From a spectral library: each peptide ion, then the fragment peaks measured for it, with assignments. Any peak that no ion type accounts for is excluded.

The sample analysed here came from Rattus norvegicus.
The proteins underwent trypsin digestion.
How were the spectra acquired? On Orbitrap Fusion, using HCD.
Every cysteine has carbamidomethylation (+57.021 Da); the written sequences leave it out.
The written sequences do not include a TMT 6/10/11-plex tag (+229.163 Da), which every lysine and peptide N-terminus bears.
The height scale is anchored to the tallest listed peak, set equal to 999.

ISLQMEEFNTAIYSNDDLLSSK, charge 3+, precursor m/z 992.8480
120.08	462	F immonium
136.08	277	Y immonium
198.09	172	int. NT-H2O
216.10	177	int. NT
230.08	54	int. ND
230.17	683	intact tag
259.09	74	int. EE
261.09	114	int. ME
262.12	83	int. FN
315.26	67	a1
317.11	51	int. SND
343.26	192	b1
345.10	103	int. NDD
376.28	344	y1
390.13	89	int. MEE
430.29	277	b2
432.14	107	int. SNDD
463.31	377	y2
515.38	94	a3
543.37	313	b3
550.34	701	y3
643.44	130	a4
663.43	357	y4
671.43	999	b4
776.51	158	y5
802.47	403	b5
891.54	84	y6
903.52	92	a6
931.51	545	b6
1032.56	139	a7
1060.56	795	b7
1120.61	100	y8
1179.63	94	a8
1189.62	51	b8-H2O
1207.63	328	b8
1321.67	120	b9
1370.70	111	y10
1422.72	58	b10
Match probability: 0.99

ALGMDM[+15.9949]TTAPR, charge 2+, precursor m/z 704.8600
158.09	58	y1-NH3
175.12	114	y1
230.17	468	intact tag
255.14	442	y2-NH3
272.17	165	y2
273.21	206	a1
301.21	398	b1
326.18	71	y3-NH3
343.21	156	y3
386.30	95	a2
414.29	179	b2
417.18	30	int. LGMD
427.23	33	y4-NH3
444.26	271	y4
471.31	203	b3
528.28	60	y5-NH3
545.30	101	y5
574.36	46	a4
602.35	142	b4
628.34	497	y6-CH4SO
672.86	999	p-CH4SO^2
689.39	194	a5
717.38	535	b5
743.37	49	y7-CH4SO
800.42	119	b6-CH4SO
874.41	29	y8-CH4SO
901.46	81	b7-CH4SO
931.43	171	y9-CH4SO
1002.51	76	b8-CH4SO
1044.51	179	y10-CH4SO
1073.55	43	b9-CH4SO
Match probability: 0.99

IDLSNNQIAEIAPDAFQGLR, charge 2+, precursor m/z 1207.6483
120.08	69	F immonium
158.09	80	y1-NH3
175.12	171	y1
230.17	999	intact tag
284.12	151	int. APD
315.26	177	a1
343.26	150	b1
458.28	743	b2
571.37	86	b3
658.40	145	b4
691.39	557	y6
772.44	83	b5
886.49	122	b6
957.49	66	y9-NH3
1127.63	106	b8
1327.70	99	b10
Match probability: 0.99

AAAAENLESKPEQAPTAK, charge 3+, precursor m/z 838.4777
199.11	34	int. PT
227.10	41	int. PE
230.17	999	intact tag
273.21	140	a1
301.21	353	b1
344.25	66	a2
355.16	71	int. PEQ
372.24	193	b2
376.28	189	y1
415.29	36	a3
426.20	32	int. PEQA
443.28	194	b3
445.30	29	int. SK
447.31	73	y2
514.32	128	b4
548.36	35	y3
615.37	26	a5
643.36	111	b5
645.41	278	y4
716.45	97	y5
722.42	37	b10^2
729.41	35	a6
748.95	27	y10-H2O^2
757.40	149	b6
827.48	27	y6-NH3
835.46	31	b12^2
842.49	28	a7
870.49	88	b7
899.49	52	b13^2
999.53	89	b8
1070.60	111	y8
1086.56	47	b9
Match probability: 0.99

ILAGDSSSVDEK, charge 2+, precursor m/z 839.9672
230.17	999	intact tag
244.09	14	int. AGD
260.09	12	int. GDS
315.26	291	a1
343.25	345	b1
357.18	19	int. LAGD
376.28	153	y1
428.34	31	a2
456.34	233	b2
487.31	33	y2-H2O
499.38	21	a3
505.32	231	y2
527.38	92	b3
584.40	35	b4
620.35	89	y3
699.42	176	b5
719.41	36	y4
758.46	13	a6
786.46	27	b6
806.45	32	y5
845.49	18	a7
855.48	16	b7-H2O
873.49	35	b7
893.48	28	y6
932.53	23	a8
942.51	23	b8-H2O
960.52	40	b8
980.51	84	y7
1041.57	12	b9-H2O
1095.54	12	y8
1152.56	42	y9
1174.61	53	b10
1223.60	42	y10
1303.66	16	b11
1336.68	40	y11
Match probability: 0.99